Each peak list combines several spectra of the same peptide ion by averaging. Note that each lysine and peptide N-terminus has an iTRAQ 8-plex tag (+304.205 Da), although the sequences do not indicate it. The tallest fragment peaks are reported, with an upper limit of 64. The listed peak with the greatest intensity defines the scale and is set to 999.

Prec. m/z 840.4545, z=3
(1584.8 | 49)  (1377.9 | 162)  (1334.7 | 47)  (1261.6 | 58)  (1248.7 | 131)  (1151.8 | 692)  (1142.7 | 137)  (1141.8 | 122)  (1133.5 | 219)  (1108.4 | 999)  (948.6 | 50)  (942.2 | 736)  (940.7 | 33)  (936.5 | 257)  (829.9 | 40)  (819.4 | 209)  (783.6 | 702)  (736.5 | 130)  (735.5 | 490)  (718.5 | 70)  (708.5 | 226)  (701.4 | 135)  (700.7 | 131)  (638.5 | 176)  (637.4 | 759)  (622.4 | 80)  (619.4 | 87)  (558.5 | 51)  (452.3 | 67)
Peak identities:
- y(2) +WK, 637.4
- y(3) +A, 708.5
- y(5) +VE, 936.5
- b(3) +STE, 622.4
- b(4) +L, 735.5
- b(8), 1133.5
- b(9) +D, 1248.7
- b(15)++, 942.2
- y(2)-H2O, 619.4
- y(4)-H2O, 819.4
- y(14)-H2O++, 940.7
- b(8)-H2O++, 558.5
- b(12)-H2O++, 783.6
- y(2) iso1, 638.5
- b(4) iso1, 736.5
Call: STELPSTLDSTFVEAWK
Chance of being right: 90%
Calculated mass: 2518.3416 Da
Share of listed intensity explained: 61%
Source protein: ATP synthase subunit delta', mitochondrial (At5g47030, Q96252)
Position in protein: 27-43
Taxon: Arabidopsis thaliana
Residues the ladder does not order: S1-E3, P5-L8, S10-F12, V13-E14, W16-K17

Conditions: Sample organism: Arabidopsis thaliana. Tandem mass spectra were obtained by CID. Fragment tolerance: 0.5 m/z.